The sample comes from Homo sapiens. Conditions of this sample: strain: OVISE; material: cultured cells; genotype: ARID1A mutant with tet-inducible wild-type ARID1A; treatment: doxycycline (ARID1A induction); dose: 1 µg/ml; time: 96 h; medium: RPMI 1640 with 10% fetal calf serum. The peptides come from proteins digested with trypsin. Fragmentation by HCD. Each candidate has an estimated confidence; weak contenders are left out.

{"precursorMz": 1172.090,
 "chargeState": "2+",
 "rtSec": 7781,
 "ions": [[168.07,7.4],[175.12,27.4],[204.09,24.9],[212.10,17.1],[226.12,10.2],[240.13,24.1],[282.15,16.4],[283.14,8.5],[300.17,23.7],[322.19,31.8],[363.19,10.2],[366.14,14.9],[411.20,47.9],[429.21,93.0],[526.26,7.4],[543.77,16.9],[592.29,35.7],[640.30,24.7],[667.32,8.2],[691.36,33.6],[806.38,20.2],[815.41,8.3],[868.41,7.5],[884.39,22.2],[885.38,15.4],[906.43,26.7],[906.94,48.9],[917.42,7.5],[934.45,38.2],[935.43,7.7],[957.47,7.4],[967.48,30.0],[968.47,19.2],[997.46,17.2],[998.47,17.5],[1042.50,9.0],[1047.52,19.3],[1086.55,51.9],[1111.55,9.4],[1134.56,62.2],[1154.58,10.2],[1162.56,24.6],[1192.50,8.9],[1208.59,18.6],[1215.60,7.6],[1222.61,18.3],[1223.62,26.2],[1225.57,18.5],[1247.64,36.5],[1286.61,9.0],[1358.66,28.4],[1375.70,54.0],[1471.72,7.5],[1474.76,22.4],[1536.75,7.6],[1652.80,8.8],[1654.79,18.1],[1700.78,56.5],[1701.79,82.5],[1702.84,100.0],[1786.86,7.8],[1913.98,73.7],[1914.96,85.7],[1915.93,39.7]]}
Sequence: GNKEPNPMVQLSIQDVTQESK picked at isotope +1
Certainty: 90%
Modified residues: none; Elemental formula: C98H164N28O36S; Intensity explained: 52%; Protein: Extended synaptotagmin-1 (ESYT1, Q9BSJ8); Residues: 495-515; Protein's organism: Homo sapiens; Neutral mass: 2342.165 Da (M+1 peak)
Matched peaks: PN internal 212.10, b3-H2O 282.15, b3-NH3 283.14, b3 300.17, y3 363.19, b4-H2O 411.20, b4 429.21, b5 526.26, y5 592.29, b6 640.30, PNPMVQ internal 667.32, y6 691.36, y7 806.38, b8 868.41, y8-NH3 917.42, y8 934.45, y17(2+) 957.47, b9 967.48, y9 1047.52, y10 1134.56, precursor-H2O(2+) 1162.56, b11 1208.59, y11 1247.64, y12-NH3 1358.66, y12 1375.70, y13 1474.76, y15 1702.84, y17 1913.98